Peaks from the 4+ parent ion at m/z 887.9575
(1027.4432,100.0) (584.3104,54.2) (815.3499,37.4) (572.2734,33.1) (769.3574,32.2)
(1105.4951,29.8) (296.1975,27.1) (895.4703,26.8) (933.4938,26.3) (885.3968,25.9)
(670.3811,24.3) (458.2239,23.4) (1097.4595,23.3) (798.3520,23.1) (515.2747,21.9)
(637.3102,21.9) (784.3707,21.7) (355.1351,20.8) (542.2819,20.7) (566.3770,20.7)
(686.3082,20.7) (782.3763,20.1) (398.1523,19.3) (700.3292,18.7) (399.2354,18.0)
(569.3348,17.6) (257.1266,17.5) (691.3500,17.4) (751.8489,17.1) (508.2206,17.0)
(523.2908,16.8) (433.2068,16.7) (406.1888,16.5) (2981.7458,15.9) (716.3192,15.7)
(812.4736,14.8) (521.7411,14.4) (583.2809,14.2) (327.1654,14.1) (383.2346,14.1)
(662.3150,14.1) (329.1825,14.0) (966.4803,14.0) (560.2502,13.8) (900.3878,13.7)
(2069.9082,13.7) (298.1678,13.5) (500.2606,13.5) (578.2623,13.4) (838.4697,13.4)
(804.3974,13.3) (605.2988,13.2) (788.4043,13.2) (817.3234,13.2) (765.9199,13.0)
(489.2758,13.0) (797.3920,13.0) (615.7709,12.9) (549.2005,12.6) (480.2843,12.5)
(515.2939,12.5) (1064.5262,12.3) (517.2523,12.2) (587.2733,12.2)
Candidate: DAEKQQDETAATTITVIKPTLETMETVKEEAK
Confidence in the match: about even
Precursor neutral mass: 3547.801 Da
Fragment ions: y(8) = 933.4938, y(9) = 1064.5262, y(10)^2 = 583.2809, b(5) = 572.2734, b(6) = 700.3292, b(7) = 815.3499, b(14)^2 = 751.8489, y(3)-18 = 329.1825, y(4)-18 = 458.2239, b(9)-18 = 1027.4432, b(13)-18^2 = 686.3082, internal PTLET = 542.2819

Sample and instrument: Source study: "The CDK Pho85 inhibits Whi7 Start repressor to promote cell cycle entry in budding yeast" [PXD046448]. The sample originates from Saccharomyces cerevisiae. Phosphoproteomics of budding yeast comparing wild-type and pho85 deletion cells expressing GAL1-driven WHI7-HA induced with beta-estradiol. Whi7 was immunoprecipitated and phosphopeptides were enriched to find Pho85-dependent phosphorylation. Anti-HA immunoprecipitation of Whi7-HA, SP3 cleanup, trypsin digestion, TiO2 phosphopeptide enrichment, Evosep One LC, timsTOF Flex ddaPASEF positive mode. Conditions of this sample: genotype: wild type. Protease used: trypsin.